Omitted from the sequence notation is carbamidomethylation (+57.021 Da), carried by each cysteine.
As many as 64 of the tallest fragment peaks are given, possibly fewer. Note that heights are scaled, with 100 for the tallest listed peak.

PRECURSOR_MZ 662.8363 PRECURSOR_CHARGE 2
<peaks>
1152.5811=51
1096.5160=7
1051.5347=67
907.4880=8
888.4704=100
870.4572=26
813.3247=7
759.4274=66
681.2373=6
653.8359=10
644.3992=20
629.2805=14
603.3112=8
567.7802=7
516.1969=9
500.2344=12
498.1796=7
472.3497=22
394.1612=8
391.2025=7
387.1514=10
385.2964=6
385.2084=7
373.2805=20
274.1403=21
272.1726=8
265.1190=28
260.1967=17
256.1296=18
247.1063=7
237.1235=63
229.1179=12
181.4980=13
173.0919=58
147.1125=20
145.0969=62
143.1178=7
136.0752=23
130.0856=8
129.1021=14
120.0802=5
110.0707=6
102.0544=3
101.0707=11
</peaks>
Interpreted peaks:
y1 +K 147.1125
y2 +I 260.1967
y3 +I 373.2805
y4 +V 472.3497
y6 +GD 644.3992
y7 +D 759.4274
y8 +E 888.4704
y9 +Y 1051.5347
y10 +T 1152.5811
b2 +TA 173.0919
b3 +T 274.1403
y1-H2O 129.1021
y1-NH3 130.0856
y8-H2O 870.4572
y11-H2O²⁺ 603.3112
b3-H2O 256.1296
a2 145.0969
p-H2O²⁺ 653.8359
internal-TY-CO 237.1235
internal-TY-H2O 247.1063
internal-TY 265.1190
internal-GDVI 385.2084
internal-DGDV 387.1514
internal-TYE 394.1612
imm(E) 102.0544
imm(Y) 136.0752
Peptide: TATYEDGDVIIK
Conf.: 99%
Modifications: none | Theoretical neutral mass: 1323.6558 Da | Mass error: +1.7 ppm | Explained intensity: 83% | Backbone bonds with an ion: 9 of 11 | Source protein: cAMP-dependent protein kinase regulatory subunit (TGME49_242070, A0A125YLM6) | Measured neutral mass: 1323.658 Da | Order not fixed by the main ion series: T1-A2, G7-D8

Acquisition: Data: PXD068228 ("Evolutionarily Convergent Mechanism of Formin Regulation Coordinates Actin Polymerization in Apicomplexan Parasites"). Taxon: Toxoplasma gondii ME49. Sample details: strain: ME49; extract: in-gel tryptic digest. The digestion used trypsin. The mass spectrometer used for acquisition was Orbitrap Eclipse.